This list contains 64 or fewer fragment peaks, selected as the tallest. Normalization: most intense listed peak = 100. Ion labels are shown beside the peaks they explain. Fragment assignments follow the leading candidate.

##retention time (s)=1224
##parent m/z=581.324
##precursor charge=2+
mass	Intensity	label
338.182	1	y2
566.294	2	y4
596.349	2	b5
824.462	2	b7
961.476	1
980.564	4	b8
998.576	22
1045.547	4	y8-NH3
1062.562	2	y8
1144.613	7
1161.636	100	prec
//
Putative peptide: VPKRDVERY
Estimated probability: 90%
Alternatives: n/a
Modifications: none
Chemical formula: C51H84N16O15
Calculated mass: 1160.6302 Da
Bonds covered: 4 of 8
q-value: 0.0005
Species: Homo sapiens
Measured neutral mass: 1160.633 Da

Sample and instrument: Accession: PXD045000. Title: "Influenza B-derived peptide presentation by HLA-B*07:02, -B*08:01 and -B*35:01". Organism(s): Homo sapiens. The study identifies influenza B virus peptides presented by HLA-B*07:02, -B*08:01 and -B*35:01, using C1R B-lymphoblastoid cells transfected with each allele, infected with influenza B or left uninfected, and profiling HLA class I immunopeptidomes. This deposit holds the uninfected C1R.B*07:02 and C1R.B*35:01 samples, each split into 9 peptide fraction pools. Recorded for this sample: strain: C1R.B*35:01; material: B-lymphoblastoid cells; genotype: transfected with HLA-B*35:01; treatment: uninfected; extract: HLA class I peptides immunopurified with W6/32 antibody; fraction: pool 7. Digestion: none; peptides measured without protease treatment. The spectra were recorded on Q Exactive.